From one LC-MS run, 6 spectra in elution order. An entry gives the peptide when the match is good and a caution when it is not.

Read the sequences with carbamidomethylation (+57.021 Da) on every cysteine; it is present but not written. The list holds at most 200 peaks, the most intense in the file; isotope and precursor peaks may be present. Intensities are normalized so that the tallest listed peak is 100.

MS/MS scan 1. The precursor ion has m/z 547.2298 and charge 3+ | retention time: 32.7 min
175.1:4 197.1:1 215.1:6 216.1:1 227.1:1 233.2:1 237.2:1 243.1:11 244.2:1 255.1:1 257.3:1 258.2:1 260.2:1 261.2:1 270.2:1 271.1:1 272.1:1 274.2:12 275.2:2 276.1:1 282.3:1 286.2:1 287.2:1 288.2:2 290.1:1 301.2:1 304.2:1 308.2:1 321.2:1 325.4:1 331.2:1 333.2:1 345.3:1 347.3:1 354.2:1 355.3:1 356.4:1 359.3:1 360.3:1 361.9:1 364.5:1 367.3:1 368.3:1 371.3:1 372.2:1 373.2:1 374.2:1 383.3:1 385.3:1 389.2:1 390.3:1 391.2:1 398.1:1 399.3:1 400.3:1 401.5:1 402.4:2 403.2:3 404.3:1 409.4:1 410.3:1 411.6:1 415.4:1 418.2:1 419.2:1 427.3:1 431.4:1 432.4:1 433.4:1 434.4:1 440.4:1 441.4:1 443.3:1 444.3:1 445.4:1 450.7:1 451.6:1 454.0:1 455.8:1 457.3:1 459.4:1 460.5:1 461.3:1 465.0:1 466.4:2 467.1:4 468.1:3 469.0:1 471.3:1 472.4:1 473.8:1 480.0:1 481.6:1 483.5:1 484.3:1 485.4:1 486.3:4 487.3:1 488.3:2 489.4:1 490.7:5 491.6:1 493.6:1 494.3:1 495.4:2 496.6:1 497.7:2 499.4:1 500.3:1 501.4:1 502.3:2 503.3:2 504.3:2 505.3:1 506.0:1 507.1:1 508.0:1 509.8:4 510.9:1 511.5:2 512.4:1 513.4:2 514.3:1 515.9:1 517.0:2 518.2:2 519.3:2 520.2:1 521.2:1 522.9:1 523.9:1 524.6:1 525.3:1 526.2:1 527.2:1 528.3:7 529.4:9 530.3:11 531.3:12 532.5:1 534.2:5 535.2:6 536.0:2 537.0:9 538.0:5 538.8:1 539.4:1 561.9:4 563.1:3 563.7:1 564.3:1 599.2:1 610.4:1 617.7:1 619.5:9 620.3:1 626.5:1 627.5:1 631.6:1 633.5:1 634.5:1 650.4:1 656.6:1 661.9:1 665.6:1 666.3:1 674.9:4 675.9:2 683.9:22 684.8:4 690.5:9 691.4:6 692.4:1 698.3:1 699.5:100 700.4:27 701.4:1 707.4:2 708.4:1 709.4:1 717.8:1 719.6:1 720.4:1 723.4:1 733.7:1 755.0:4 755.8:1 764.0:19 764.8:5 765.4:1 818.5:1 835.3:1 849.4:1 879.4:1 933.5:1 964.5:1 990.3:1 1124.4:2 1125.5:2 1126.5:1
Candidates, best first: no confident match
Precursor neutral mass: 1638.668 Da

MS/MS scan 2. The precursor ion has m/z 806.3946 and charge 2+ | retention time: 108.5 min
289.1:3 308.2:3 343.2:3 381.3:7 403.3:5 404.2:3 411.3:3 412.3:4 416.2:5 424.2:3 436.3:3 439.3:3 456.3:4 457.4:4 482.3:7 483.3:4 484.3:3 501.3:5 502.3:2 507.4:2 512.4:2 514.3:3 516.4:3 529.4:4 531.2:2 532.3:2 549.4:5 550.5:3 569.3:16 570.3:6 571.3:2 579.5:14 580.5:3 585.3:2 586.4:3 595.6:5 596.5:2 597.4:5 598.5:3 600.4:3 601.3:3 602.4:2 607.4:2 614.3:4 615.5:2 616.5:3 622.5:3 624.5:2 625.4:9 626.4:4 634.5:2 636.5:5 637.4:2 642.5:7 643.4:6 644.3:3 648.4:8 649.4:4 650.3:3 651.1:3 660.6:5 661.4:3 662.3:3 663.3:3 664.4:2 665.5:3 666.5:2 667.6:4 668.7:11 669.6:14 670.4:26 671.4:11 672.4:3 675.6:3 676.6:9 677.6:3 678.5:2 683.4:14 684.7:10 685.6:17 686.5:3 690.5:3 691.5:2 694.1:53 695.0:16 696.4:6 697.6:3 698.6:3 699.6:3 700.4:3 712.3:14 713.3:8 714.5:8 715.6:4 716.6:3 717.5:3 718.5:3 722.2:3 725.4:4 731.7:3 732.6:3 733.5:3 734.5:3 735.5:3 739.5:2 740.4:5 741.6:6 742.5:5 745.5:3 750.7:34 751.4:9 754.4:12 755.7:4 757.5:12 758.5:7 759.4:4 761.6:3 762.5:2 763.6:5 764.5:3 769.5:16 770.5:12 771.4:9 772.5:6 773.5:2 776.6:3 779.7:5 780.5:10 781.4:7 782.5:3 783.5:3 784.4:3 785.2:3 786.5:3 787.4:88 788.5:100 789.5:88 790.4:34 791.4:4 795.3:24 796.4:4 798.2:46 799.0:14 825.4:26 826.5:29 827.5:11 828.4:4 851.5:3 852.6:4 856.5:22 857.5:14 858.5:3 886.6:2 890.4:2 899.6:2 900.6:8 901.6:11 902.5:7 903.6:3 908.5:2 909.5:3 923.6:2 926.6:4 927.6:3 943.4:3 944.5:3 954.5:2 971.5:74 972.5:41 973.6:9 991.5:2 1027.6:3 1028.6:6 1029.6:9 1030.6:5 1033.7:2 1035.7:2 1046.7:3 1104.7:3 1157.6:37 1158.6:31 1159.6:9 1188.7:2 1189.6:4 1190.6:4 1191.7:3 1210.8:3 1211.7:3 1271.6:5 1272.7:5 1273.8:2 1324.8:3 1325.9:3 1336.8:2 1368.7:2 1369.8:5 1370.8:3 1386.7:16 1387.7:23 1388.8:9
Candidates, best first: not identified
Precursor neutral mass: 1610.775 Da

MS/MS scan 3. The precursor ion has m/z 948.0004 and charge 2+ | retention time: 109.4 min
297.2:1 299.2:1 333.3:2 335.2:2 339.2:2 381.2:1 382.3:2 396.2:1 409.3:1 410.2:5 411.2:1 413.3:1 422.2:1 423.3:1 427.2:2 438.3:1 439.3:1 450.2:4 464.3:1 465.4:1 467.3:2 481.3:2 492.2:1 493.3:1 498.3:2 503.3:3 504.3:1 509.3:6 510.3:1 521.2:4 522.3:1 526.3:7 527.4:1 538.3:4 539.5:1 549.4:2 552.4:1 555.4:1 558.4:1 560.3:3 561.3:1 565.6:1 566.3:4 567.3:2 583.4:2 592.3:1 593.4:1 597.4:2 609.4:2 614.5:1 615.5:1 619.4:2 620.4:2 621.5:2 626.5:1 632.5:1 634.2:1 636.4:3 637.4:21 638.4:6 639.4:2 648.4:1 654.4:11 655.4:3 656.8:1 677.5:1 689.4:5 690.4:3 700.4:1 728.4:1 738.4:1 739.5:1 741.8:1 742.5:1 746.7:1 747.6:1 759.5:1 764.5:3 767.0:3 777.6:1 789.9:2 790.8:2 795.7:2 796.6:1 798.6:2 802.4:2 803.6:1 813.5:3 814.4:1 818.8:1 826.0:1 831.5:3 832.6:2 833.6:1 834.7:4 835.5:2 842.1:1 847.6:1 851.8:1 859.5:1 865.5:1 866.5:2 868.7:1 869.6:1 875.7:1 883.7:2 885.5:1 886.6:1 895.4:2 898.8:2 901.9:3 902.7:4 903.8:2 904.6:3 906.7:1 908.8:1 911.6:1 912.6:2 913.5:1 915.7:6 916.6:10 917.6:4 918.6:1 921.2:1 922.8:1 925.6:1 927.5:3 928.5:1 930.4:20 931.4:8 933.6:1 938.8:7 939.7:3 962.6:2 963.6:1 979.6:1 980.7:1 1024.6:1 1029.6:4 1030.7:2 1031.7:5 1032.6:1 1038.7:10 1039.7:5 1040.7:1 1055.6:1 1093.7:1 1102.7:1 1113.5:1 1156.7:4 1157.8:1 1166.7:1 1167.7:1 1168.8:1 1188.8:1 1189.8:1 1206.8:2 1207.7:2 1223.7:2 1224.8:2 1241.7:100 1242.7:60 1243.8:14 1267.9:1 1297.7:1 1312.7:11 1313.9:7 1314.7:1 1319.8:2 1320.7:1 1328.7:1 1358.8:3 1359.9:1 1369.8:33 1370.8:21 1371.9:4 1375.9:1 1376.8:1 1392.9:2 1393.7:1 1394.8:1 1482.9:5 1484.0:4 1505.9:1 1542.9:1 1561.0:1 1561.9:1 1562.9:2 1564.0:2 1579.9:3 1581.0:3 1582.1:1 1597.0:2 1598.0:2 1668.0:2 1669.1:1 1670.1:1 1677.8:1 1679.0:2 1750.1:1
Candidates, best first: none found
Precursor neutral mass: 1893.986 Da

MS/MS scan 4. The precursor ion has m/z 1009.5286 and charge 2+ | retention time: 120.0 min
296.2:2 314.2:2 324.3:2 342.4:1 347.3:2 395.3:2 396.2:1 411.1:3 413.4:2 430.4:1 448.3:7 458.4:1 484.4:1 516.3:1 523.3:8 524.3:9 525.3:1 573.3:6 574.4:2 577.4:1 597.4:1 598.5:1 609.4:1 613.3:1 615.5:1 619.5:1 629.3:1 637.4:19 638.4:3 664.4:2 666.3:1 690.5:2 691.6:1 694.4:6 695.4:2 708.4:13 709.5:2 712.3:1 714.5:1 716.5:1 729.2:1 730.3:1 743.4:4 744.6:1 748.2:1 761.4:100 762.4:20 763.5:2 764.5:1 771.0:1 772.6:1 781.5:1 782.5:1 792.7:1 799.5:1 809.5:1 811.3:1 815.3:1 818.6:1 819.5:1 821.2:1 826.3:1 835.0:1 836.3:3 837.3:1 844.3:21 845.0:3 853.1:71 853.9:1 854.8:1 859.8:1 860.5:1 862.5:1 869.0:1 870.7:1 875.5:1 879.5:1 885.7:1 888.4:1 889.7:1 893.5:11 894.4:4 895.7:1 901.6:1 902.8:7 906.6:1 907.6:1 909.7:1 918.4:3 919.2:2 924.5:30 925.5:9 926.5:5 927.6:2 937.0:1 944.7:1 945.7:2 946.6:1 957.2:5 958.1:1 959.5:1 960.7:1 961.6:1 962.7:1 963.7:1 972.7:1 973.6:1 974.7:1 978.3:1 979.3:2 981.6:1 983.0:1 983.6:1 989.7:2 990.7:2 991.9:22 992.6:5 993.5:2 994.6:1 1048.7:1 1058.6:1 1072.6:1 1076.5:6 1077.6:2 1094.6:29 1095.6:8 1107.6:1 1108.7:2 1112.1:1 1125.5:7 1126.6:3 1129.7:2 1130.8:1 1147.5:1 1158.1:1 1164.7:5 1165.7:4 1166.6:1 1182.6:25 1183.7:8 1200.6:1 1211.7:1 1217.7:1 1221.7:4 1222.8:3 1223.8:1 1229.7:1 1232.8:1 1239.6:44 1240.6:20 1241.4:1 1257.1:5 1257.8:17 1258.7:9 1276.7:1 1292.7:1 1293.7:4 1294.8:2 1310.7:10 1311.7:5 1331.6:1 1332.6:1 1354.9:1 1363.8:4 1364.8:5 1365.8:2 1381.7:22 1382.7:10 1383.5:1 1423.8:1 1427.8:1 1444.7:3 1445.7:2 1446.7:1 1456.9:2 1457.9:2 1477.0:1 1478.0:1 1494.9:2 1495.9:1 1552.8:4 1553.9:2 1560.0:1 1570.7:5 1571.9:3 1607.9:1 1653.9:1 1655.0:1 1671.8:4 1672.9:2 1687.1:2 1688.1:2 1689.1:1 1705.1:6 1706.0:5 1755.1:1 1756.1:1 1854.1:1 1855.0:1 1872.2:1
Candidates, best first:
1. [+27.9949]-VSVPLIAQGNSYPSETTVK (confidence 90%)
Calculated monoisotopic mass: 2017.0368 Da
Matched intensity: 65%
Protein: Laminin subunit gamma-1 (LAMC1, P11047)
Precursor neutral mass: 2017.043 Da
Labelled peaks: b4 = 411.1, y4 = 448.3, b5 = 524.3, b5 isotope = 525.3, b6 = 637.4, b6 isotope = 638.4, b7 = 708.4, b7 isotope = 709.5, y7-H2O = 743.4, y7-H2O isotope = 744.6, y7 = 761.4, y7 isotope = 762.4, y16^2 = 853.1, b9 = 893.5, b9 isotope = 894.4, y8 = 924.5, y8 isotope = 925.5, b11-H2O = 1076.5, b11 = 1094.6, b11 isotope = 1095.6, y10 = 1125.5, y10 isotope = 1126.6, y11-H2O = 1164.7, y11-H2O isotope = 1165.7, y11 = 1182.6, y11 isotope = 1183.7, b12-H2O = 1239.6, b12 = 1257.8, b12 isotope = 1258.7, y12 = 1310.7, y12 isotope = 1311.7, y13-H2O = 1363.8, y13 = 1381.7, y13 isotope = 1382.7, y14 = 1494.9, y14 isotope = 1495.9, b15-H2O = 1552.8, b15 = 1570.7, b15 isotope = 1571.9, b16 = 1671.8, b16 isotope = 1672.9

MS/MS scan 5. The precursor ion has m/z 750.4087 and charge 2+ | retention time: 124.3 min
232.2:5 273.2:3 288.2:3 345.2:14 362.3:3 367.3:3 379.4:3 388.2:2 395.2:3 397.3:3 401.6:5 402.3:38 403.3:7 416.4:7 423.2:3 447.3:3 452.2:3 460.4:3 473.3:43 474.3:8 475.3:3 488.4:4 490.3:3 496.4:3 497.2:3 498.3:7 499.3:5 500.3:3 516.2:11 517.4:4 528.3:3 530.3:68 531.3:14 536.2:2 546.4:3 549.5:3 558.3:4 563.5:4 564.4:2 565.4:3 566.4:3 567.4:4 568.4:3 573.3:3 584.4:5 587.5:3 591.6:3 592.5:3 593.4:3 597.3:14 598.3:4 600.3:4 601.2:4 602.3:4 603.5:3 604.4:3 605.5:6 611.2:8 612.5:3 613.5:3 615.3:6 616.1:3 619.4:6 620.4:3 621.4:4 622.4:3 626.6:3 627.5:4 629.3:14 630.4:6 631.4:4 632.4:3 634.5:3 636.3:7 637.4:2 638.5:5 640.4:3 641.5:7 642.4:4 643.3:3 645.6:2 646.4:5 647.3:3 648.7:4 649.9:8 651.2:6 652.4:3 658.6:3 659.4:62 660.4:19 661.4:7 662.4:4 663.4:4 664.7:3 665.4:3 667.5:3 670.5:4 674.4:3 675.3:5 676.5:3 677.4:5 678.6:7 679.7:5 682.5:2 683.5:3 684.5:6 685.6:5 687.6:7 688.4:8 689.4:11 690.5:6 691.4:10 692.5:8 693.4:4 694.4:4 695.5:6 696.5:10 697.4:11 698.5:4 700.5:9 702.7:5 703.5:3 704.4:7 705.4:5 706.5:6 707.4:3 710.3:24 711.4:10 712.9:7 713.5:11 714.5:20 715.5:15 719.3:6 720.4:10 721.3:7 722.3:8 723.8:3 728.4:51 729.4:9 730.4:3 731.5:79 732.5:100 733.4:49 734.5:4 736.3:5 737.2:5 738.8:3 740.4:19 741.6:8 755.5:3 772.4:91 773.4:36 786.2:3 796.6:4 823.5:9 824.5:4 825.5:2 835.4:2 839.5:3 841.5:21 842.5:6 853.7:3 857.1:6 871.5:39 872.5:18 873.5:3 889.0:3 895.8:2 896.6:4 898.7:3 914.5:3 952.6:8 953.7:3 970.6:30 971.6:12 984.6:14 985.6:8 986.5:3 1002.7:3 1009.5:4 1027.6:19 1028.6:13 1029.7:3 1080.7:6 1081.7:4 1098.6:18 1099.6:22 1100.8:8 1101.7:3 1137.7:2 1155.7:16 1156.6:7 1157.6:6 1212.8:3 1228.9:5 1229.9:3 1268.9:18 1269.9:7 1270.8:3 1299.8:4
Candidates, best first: no reliable match
Precursor neutral mass: 1498.803 Da

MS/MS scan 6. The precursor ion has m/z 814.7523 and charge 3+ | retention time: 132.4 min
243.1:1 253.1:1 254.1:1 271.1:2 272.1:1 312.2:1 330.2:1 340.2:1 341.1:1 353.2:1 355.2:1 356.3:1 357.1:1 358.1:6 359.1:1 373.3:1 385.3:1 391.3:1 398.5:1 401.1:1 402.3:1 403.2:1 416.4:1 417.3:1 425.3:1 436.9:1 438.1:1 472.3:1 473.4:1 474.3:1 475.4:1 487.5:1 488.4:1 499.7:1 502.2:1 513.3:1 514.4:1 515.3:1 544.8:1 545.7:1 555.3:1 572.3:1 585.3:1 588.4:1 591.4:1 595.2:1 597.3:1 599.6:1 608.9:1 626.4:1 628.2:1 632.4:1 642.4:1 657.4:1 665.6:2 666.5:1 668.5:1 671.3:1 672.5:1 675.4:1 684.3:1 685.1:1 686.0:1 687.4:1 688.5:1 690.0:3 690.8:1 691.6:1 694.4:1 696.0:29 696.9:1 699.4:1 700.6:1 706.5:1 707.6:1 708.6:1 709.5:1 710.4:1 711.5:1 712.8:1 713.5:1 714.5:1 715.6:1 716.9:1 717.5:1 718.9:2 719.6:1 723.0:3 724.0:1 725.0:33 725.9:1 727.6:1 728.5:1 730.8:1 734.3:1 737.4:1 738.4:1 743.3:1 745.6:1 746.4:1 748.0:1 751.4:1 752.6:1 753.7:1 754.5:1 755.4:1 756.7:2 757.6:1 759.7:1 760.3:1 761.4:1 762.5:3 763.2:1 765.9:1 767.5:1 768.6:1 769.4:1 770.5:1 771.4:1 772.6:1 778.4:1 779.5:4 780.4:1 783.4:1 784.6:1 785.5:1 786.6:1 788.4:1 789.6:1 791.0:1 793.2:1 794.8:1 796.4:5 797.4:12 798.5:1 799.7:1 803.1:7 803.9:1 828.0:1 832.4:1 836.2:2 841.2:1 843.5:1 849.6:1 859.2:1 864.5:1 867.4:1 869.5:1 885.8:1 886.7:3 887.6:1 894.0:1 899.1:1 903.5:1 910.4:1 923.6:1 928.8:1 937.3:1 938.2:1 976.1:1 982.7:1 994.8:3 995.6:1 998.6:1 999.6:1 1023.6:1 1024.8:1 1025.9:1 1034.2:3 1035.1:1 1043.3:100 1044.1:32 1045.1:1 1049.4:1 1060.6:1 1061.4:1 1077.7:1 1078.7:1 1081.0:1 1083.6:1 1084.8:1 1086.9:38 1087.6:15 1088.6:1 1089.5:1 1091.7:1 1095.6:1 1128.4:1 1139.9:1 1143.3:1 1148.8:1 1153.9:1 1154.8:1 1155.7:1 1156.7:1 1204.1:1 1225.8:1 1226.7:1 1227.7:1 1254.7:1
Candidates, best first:
1. [+27.9949]-EISPDTTLLDLQNNDISELRK (confidence 40%)
2. something else (confidence 60%)
Precursor neutral mass: 2441.235 Da
Labelled peaks: b2 = 271.1, b3 = 358.1, b3 isotope = 359.1, y11^2 = 665.6, y18^3 = 696.0, y12^2 = 723.0, y19^3 = 725.0, y20^3 = 762.5, y13^2 = 779.5, y15^2 = 886.7, y17^2 = 994.8, y18-H2O^2 = 1034.2, y18^2 = 1043.3, y19^2 = 1086.9

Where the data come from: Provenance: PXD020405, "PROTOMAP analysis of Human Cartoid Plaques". Sample from Homo sapiens. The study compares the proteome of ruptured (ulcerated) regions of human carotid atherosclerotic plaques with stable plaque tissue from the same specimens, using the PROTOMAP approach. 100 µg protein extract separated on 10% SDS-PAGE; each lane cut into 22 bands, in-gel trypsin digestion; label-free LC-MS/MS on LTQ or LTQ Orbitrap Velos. The sample: material: carotid atherosclerotic plaque tissue; clinical group: carotid atherosclerosis; method: SDS-PAGE in-gel tryptic digest, label-free LC-MS/MS; fraction: gel band 1. The enzyme used for digestion was trypsin. The technique used to fragment the peptides was CID. Fragments were measured at unit resolution, so match them within 0.5 m/z.